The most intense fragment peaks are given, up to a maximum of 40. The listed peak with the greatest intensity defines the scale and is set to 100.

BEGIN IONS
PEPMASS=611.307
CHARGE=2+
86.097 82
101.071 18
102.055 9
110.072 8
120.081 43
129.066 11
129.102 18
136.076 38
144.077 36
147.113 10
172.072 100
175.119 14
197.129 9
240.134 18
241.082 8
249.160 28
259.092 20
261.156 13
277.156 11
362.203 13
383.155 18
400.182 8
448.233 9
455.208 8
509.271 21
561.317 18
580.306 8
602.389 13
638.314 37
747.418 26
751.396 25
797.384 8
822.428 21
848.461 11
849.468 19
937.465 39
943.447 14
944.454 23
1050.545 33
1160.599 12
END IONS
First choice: [Carbamyl]-QIDAIEFTGGK
Posterior probability: 85%
Chemical formula: C53H84N14O19 | Monoisotopic mass: 1220.6037 Da | Intensity explained: 63% | Bonds covered: 9 of 10 | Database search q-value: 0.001 | Neutral mass: 1220.599 Da
Assigned peaks: 172.07 b1, 86.10 imm L/I, 120.08 imm F, 937.47 y9, 638.31 y6, 144.08 a1, 1050.55 y10, 751.40 y7, 822.43 y8, 509.27 y5, 101.07 imm Q, 129.10 y1-H2O, 383.16 b3-NH3, 943.45 b8-H2O, 261.16 y3, 362.20 y4, 147.11 y1, 102.06 imm E, 400.18 b3

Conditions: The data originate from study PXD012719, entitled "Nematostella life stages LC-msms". Derived from Nematostella vectensis. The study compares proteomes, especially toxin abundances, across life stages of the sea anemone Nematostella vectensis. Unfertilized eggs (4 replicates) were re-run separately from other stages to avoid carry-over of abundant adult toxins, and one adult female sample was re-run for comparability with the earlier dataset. Proteolysis: trypsin. Acquired on Q Exactive. Fragment peaks have been charge-reduced to 1+ wherever their charge could be determined.